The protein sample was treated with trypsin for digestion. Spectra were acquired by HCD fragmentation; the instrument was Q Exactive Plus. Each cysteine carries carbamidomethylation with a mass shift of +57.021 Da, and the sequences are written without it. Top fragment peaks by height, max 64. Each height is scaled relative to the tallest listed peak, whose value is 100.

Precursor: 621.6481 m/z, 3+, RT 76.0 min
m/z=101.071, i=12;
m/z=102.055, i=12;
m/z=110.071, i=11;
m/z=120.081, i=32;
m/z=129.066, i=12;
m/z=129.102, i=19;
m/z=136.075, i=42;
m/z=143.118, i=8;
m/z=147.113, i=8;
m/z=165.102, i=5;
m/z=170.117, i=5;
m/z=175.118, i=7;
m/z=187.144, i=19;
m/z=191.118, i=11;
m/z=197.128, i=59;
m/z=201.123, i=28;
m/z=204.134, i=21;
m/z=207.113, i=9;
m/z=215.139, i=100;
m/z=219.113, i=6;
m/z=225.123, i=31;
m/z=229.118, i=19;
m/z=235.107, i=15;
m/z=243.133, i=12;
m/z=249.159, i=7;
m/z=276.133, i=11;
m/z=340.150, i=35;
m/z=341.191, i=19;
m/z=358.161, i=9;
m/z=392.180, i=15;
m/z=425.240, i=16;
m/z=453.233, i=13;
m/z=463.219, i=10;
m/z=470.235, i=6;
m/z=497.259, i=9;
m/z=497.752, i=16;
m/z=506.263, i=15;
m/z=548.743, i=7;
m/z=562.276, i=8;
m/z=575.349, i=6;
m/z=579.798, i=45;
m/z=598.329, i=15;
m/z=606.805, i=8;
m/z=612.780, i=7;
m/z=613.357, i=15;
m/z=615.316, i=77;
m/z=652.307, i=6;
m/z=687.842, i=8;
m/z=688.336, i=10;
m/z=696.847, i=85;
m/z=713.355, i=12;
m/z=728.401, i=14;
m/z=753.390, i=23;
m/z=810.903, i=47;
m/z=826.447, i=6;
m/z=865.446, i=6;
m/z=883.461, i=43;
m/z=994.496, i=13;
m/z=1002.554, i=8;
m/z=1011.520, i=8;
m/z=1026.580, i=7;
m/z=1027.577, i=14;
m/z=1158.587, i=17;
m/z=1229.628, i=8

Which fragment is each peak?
{"y1 +K": 147.11, "y2 +G": 204.13, "y3 +H": 341.19, "y4 +E": 470.24, "y5 +K": 598.33, "y6 +D": 713.36, "y7 +L": 826.45, "y8 +G": 883.46, "y9 +Q": 1011.52, "y9 2+": 506.26, "y10 +F": 1158.59, "y10 2+": 579.80, "y11 +A": 1229.63, "y11 2+": 615.32, "y12 2+ +Y": 696.85, "y13 2+ +L": 753.39, "y14 2+ +D": 810.90, "b2 +EI": 243.13, "b3 +D": 358.16, "y1-H2O": 129.10, "y8-H2O": 865.45, "y9-NH3": 994.50, "y9-H2O 2+": 497.26, "y9-NH3 2+": 497.75, "y11-NH3 2+": 606.81, "y12-H2O 2+": 687.84, "b2-H2O": 225.12, "b3-H2O": 340.15, "b4-H2O": 453.23, "a1": 102.06, "a2": 215.14, "AF-CO internal": 191.12, "ID-CO internal": 201.12, "YA-CO internal": 207.11, "AF internal": 219.11, "ID internal": 229.12, "YA internal": 235.11, "FQ internal": 276.13, "DLY internal": 392.18, "DLYA internal": 463.22, "Q immonium": 101.07, "H immonium": 110.07, "F immonium": 120.08, "Y immonium": 136.08}

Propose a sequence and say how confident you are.
EIDLYAFQGLDKEHGK, probability 0.99

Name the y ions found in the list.
y1, y2, y3, y4, y5, y6, y7, y8, y9, y10, y11, y12, y13 and y14.

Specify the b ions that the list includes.
b2 and b3.